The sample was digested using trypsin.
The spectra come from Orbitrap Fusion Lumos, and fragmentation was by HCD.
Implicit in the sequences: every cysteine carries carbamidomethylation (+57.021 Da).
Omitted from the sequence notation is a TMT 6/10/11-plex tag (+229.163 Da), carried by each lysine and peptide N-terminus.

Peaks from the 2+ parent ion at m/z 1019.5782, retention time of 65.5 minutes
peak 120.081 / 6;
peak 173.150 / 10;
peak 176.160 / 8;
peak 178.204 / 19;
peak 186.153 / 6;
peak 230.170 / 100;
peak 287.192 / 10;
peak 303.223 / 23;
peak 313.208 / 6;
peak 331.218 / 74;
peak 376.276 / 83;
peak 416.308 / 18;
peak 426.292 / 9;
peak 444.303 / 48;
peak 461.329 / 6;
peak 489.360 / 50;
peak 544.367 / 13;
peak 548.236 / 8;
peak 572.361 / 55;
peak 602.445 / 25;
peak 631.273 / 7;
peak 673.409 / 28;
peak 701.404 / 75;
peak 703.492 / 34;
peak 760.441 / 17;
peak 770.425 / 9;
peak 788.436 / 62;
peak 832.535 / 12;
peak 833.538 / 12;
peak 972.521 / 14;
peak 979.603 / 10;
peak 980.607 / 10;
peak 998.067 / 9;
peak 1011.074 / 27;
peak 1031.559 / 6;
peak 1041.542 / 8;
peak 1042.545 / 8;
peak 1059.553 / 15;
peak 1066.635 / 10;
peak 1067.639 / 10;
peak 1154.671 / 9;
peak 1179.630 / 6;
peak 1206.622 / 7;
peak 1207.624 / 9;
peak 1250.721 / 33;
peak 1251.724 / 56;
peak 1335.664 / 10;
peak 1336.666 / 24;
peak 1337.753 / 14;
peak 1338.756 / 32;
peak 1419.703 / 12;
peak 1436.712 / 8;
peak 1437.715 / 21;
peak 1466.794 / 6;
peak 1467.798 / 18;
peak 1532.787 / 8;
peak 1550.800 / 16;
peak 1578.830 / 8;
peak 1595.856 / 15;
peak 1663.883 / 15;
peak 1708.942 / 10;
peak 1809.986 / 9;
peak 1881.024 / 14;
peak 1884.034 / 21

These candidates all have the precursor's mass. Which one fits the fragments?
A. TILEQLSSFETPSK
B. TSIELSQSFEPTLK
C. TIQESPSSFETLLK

Selected: C, TIQESPSSFETLLK.

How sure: 99%
Assignments: Imm-F = 120.081, intact tag = 230.170, a1 = 303.223, b1 = 331.218, y1 = 376.276, a2 = 416.308, b2-H2O = 426.292, b2 = 444.303, y2 = 489.360, a3 = 544.367, internal PSSFE = 548.236, b3 = 572.361, y3 = 602.445, a4 = 673.409, b4 = 701.404, y4 = 703.492, a5 = 760.441, b5-H2O = 770.425, b5 = 788.436, y5 = 832.535, y5 13C = 833.538, b7 = 972.521, y6 = 979.603, y6 13C = 980.607, precursor-NH3^2 = 1011.074, a8 = 1031.559, b8-H2O = 1041.542, b8-H2O 13C = 1042.545, b8 = 1059.553, y7 = 1066.635, y7 13C = 1067.639, b9 = 1206.622, b9 13C = 1207.624, y9 = 1250.721, b10 = 1335.664, y10 = 1337.753, b11 = 1436.712, y11 = 1466.794